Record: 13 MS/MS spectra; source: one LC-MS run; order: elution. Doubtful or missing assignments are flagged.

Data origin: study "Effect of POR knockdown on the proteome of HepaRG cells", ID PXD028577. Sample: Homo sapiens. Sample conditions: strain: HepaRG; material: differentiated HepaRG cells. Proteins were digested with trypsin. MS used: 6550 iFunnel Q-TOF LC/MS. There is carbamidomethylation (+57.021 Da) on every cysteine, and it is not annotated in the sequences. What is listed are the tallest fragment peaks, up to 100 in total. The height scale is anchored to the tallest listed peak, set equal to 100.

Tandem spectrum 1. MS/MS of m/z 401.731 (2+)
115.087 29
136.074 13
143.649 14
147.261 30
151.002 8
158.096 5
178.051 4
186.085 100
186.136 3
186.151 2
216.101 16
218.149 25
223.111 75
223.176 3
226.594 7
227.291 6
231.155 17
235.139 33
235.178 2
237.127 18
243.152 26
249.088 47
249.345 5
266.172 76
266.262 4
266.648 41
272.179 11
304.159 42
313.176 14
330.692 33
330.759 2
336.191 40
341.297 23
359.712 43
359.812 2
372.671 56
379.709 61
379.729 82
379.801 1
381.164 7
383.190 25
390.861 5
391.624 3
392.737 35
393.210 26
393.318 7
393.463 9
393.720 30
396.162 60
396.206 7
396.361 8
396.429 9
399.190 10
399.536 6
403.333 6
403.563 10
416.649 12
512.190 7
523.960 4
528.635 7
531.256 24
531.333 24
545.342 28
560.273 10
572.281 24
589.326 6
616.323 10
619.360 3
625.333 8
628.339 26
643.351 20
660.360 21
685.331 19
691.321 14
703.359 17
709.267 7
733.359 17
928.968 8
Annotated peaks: -
Rank 1: unidentified

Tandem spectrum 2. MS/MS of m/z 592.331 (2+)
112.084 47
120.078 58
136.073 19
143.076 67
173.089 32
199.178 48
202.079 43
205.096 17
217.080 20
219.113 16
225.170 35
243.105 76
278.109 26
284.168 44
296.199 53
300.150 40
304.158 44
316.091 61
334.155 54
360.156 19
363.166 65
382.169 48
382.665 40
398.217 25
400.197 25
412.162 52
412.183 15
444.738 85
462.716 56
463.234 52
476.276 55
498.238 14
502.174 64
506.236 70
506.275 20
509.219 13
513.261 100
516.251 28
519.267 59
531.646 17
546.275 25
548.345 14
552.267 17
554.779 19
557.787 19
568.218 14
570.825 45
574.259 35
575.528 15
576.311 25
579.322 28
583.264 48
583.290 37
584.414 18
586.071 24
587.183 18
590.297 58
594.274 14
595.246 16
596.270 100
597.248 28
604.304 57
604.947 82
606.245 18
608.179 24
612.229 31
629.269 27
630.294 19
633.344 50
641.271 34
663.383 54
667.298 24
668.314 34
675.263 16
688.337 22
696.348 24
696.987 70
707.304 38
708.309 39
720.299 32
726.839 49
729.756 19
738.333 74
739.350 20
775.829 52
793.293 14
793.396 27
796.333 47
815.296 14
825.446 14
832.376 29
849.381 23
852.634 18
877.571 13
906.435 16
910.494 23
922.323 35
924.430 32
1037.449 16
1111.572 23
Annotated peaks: -
Rank 1: no reliable match

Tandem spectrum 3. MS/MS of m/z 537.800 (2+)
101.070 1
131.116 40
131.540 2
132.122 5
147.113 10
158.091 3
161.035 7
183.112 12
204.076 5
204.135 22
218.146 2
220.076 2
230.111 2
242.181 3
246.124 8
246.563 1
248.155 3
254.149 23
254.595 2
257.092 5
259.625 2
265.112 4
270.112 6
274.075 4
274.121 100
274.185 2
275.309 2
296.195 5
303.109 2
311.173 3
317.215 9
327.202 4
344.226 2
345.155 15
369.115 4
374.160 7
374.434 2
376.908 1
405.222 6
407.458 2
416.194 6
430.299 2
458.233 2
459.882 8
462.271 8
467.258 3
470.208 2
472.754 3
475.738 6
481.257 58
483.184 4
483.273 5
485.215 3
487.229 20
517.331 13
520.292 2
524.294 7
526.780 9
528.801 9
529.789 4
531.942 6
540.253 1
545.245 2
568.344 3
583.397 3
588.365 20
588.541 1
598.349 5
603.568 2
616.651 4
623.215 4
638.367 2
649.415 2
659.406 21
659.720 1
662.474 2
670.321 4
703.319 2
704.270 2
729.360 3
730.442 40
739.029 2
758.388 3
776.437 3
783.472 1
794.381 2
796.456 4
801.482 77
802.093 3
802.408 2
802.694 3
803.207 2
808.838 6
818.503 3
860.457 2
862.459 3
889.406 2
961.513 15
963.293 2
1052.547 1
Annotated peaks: y1 147.113; y2 204.135; y3 317.215; y4 430.299; y5 517.331; y6 588.365; y7 659.406; y8 730.442; y9 801.482; y10 961.513; y10^2 481.257; b2 274.121; b3 345.155; b4 416.194; b5 487.229; b8 758.388; y9-18 783.472; y10-17^2 472.754; b6-18 540.253; a2 246.124; prec-18^2 528.801; int. AAS 230.111; int. CAA 303.109
Rank 1: LCAAAASILGK (90%)

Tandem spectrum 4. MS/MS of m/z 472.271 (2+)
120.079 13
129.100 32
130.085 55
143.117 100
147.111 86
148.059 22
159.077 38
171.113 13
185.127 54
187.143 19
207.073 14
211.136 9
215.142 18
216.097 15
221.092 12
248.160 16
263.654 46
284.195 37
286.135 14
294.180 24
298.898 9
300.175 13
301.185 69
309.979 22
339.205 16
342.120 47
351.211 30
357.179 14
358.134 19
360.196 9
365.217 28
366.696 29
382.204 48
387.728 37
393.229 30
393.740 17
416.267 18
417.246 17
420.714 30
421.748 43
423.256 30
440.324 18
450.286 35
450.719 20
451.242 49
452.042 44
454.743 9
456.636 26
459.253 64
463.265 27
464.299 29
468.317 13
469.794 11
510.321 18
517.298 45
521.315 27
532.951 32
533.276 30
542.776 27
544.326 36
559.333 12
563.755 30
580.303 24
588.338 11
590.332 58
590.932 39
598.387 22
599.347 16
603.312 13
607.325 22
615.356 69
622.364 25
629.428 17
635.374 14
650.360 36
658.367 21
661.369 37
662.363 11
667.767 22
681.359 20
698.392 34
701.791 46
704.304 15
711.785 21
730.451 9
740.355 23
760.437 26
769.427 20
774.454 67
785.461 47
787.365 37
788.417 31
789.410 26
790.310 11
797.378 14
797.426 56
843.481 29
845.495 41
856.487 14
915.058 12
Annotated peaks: y1 147.111; y2 248.160; y5 459.253; y6 615.356; b2 216.097; b8 797.426; y1-18 129.100; y1-17 130.085; a3 301.185; a8 769.427; prec-18^2 463.265
Rank 1: NTLRGPGTK (55%)

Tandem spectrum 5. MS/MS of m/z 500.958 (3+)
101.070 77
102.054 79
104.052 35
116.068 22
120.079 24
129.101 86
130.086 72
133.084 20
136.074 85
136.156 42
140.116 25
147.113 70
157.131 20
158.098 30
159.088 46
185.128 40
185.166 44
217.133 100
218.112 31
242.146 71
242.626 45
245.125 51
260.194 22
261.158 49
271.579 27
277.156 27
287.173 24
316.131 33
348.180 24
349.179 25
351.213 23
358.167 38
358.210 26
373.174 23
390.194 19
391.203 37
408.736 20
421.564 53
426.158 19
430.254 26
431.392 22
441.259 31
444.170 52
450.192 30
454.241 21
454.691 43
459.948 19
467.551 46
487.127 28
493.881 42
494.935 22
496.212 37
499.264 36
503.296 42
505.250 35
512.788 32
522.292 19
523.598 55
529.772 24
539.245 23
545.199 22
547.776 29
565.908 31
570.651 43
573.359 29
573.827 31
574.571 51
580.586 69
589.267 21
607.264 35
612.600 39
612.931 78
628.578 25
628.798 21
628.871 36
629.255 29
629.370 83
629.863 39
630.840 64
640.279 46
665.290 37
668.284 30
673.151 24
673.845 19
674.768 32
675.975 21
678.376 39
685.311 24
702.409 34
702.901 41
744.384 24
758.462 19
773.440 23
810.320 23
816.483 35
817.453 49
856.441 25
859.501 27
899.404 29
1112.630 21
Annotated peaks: y1 147.113; y5^2 287.173; y7 758.462; y8 859.501; y8^2 430.254; y12^2 628.871; y13^2 702.409; b2 245.125; b3 358.210; y1-18 129.101; y1-17 130.086; b4-18 454.241; a2 217.133; immonium M 104.052; immonium F 120.079
Rank 1: PFLNGLTGKPVMVK (75%)

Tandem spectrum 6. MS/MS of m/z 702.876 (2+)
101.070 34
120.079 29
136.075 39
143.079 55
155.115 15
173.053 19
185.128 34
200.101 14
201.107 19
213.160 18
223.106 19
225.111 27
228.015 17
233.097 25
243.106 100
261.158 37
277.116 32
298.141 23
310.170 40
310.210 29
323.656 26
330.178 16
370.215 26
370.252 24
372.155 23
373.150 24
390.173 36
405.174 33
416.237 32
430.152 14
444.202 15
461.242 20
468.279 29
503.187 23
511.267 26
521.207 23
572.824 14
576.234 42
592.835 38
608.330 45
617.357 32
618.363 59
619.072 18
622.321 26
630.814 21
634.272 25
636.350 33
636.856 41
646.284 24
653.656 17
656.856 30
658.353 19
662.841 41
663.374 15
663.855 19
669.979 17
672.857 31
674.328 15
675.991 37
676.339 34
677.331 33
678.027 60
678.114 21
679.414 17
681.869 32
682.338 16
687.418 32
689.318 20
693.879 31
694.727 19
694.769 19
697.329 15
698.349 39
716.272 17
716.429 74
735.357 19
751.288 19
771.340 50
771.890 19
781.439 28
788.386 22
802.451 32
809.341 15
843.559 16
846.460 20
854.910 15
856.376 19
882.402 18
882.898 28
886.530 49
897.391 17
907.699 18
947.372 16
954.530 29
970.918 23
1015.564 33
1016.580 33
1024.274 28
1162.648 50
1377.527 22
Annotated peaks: -
Rank 1: not identified

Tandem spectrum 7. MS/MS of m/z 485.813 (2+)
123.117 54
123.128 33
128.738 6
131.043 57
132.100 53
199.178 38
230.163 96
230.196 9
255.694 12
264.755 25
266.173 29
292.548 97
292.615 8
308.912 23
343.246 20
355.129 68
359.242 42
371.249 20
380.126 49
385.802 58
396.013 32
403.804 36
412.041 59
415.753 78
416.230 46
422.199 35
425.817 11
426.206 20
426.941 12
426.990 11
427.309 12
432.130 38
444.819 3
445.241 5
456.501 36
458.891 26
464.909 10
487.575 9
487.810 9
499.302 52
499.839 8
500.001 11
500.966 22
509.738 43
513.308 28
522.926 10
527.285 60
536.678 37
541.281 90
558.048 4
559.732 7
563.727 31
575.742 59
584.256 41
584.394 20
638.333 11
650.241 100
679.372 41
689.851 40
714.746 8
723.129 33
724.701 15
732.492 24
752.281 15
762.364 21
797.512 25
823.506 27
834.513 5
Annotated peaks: -
Rank 1: unknown

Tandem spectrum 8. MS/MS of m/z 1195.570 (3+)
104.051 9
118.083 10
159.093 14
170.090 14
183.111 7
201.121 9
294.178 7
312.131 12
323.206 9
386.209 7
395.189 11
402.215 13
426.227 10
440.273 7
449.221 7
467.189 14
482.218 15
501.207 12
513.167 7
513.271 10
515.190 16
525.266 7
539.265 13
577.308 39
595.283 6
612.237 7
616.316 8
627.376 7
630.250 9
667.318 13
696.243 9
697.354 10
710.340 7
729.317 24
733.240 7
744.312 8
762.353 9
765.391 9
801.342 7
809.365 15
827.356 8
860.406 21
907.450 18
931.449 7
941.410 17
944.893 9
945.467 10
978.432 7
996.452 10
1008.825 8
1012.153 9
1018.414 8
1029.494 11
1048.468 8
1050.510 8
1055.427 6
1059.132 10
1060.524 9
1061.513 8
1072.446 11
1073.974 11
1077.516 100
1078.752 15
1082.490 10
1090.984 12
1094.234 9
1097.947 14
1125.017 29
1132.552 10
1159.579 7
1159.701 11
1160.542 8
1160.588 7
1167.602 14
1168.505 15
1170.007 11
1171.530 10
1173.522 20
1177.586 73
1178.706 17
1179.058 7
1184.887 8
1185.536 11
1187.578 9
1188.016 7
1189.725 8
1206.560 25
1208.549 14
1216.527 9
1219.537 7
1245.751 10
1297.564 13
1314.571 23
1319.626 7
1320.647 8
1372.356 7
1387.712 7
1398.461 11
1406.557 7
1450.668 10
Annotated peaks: -
Rank 1: unassigned

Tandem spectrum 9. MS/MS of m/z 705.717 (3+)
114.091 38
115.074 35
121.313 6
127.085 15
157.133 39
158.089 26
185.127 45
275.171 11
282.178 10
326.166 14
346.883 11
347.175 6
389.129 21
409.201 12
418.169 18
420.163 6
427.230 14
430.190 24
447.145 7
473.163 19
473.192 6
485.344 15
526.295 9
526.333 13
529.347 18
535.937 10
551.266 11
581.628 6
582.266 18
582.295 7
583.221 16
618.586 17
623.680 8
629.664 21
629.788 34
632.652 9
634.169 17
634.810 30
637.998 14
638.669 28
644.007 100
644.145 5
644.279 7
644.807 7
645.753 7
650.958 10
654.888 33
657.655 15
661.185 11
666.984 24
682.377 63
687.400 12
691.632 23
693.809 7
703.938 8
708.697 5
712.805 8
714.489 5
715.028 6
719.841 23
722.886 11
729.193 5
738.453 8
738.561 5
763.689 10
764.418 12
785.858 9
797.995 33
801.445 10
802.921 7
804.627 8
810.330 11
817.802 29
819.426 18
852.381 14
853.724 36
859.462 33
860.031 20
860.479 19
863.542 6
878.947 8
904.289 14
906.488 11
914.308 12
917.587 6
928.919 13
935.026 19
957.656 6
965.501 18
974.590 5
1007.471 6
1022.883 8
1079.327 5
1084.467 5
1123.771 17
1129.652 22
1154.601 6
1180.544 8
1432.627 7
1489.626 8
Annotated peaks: -
Rank 1: no confident match

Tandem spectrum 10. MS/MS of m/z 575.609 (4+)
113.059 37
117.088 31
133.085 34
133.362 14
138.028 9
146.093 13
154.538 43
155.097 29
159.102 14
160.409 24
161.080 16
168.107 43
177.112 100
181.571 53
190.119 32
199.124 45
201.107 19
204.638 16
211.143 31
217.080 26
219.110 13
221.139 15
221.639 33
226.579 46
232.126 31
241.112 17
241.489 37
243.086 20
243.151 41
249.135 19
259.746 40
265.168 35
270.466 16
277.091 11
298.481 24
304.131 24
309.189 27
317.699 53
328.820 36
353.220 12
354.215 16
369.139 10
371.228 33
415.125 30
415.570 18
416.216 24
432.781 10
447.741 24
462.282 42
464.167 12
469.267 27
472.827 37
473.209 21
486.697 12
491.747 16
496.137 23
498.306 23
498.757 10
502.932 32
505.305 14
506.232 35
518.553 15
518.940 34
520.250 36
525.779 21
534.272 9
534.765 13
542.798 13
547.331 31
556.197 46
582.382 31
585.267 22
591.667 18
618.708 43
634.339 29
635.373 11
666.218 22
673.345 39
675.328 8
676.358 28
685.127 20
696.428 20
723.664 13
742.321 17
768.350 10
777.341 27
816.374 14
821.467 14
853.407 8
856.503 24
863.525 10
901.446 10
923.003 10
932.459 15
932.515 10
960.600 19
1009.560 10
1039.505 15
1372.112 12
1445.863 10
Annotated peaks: -
Rank 1: unassigned

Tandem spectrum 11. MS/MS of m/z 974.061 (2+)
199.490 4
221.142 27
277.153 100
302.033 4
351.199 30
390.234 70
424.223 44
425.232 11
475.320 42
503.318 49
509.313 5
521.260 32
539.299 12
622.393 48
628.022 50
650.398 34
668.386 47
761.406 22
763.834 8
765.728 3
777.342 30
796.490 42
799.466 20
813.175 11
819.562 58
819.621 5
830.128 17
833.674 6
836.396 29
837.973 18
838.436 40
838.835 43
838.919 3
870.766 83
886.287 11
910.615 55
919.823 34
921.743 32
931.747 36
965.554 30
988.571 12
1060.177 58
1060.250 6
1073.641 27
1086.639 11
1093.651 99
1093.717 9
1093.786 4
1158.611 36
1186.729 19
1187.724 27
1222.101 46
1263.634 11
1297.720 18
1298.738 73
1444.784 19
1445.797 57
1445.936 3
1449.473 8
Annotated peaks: y7 761.406; y10 1086.639; y12 1297.720; y13 1444.784; b2 277.153; b3 390.234; b4 503.318; b5 650.398; b9 1073.641; b10 1186.729; a5 622.393; prec-17^2 965.554; b10 iso1 1187.724
Rank 1: YLLLFPNVLLMLSASPR (90%)
Taxon: Homo sapiens

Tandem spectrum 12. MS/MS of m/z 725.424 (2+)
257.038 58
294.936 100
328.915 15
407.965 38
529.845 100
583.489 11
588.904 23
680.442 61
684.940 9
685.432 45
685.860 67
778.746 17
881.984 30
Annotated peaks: y6 685.432
Rank 1: GKPPNISAVDVKPK (40%)

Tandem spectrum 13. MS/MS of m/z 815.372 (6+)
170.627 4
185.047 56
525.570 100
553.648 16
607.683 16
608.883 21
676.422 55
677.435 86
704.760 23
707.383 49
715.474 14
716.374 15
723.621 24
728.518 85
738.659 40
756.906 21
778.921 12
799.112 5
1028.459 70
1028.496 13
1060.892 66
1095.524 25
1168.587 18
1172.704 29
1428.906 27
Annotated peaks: -
Rank 1: no confident match